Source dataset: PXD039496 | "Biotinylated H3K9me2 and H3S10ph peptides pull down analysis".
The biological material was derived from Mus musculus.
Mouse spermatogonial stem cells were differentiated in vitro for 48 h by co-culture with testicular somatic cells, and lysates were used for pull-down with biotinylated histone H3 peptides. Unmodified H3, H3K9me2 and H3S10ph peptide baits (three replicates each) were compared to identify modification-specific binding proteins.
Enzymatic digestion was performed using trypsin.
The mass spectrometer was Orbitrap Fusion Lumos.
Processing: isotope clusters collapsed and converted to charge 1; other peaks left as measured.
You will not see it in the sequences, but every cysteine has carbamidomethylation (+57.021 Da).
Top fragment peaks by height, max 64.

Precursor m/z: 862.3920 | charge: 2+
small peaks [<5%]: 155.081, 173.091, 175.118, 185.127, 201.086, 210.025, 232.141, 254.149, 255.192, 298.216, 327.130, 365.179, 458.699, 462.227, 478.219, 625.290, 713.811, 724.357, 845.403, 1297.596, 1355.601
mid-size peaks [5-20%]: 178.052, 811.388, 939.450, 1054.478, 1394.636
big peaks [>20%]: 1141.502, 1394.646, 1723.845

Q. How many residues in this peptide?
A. 16 residues in total.

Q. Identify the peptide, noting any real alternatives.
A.
* AEEPGVSDQSVFSSER (0.99)

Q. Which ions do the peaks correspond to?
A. 173.09 = a2; 175.12 = y1; 201.09 = b2; 254.15 = PGV internal; 478.22 = y4; 625.29 = y5; 724.36 = y6; 811.39 = y7; 939.45 = y8; 1054.48 = y9; 1141.50 = y10; 1297.60 = y12; 1394.65 = y13

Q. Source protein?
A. Lamina-associated polypeptide 2, isoforms alpha/zeta (Tmpo, Q61033), residues 340 to 355.

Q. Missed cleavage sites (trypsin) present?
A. None.

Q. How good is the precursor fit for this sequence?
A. Expected m/z 862.3921; deviation -0.1 ppm.

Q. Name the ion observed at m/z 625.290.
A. The peak at m/z 625.290 comes from y5, that is, the last 5 residues (FSSER), charge 1+.